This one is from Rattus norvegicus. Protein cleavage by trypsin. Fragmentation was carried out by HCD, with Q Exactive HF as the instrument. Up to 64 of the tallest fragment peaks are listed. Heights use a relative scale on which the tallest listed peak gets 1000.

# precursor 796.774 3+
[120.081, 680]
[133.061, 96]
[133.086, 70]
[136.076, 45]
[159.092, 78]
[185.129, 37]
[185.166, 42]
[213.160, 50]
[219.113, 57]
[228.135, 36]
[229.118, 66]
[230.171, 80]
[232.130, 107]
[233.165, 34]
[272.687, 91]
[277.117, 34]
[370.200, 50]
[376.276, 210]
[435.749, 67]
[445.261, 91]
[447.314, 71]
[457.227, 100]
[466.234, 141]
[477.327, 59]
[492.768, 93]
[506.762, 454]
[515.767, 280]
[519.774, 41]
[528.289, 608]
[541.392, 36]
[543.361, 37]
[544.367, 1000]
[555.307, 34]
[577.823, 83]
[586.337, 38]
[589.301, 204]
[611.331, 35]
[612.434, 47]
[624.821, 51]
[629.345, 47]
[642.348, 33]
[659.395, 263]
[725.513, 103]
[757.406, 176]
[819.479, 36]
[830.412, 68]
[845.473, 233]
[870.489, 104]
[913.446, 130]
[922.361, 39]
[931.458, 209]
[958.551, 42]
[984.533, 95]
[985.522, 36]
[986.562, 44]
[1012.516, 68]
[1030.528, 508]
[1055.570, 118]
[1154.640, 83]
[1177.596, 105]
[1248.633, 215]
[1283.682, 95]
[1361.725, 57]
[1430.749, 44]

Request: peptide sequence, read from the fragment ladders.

Since the precursor at m/z 796.774 has charge 3+, its neutral mass is 2387.300 Da.

From the C-terminus, the y series, with water plus one proton (19.018) as its origin:
y1 376.276: +357.258 = K(+229.16)
y2 447.314: +71.038 = A
y3 544.367: +97.053 = P
y4 659.395: +115.028 = D
y5 845.473: +186.078 = W
y6 958.551: +113.078 = L/I
From the last y ion to the whole peptide (MH+): 1429.76 = unidentified residues

Reading the b ions from the N-terminus, with a proton (1.007) as the start:
b2 445.261: +444.254 = a gap that could be N + T, or Q + S, after taking off the terminal +229.16
b4 629.345: +184.084 = a gap that could be P + S
b5 757.406: +128.061 = Q
b6 870.489: +113.083 = L/I
b7 984.533: +114.044 = N
b8 1055.570: +71.037 = A
b9 1154.640: +99.070 = V
b10 1283.682: +129.042 = E
b11 1430.749: +147.067 = F

Together the steps give [gap 444.254][gap 184.084]QLNAVEFLWDPAK(tmt), with each open stretch written as its mass. I and L are not distinguished.

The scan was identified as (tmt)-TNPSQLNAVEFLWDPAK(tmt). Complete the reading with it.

(tmt)-TN accounts for the 444.254 gap (calc. 444.254).
PS accounts for the 184.084 gap (calc. 184.085).
Calculated mass 2387.289 Da; observed 2387.300 Da.

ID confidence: confident, 99%
Interpreted peaks:
ion	m/z
imm. F	120.081
imm. W	159.092
internal-LN	228.135
internal-VE	229.118
whole tag	230.171
y3(2+)	272.687
internal-EF	277.117
y1	376.276
b2	445.261
y2	447.314
y3	544.367
b4-H2O	611.331
b4	629.345
y4	659.395
b5	757.406
y5	845.473
b6	870.489
y6	958.551
b7	984.533
b8	1055.570
b9	1154.640
b10	1283.682
b11	1430.749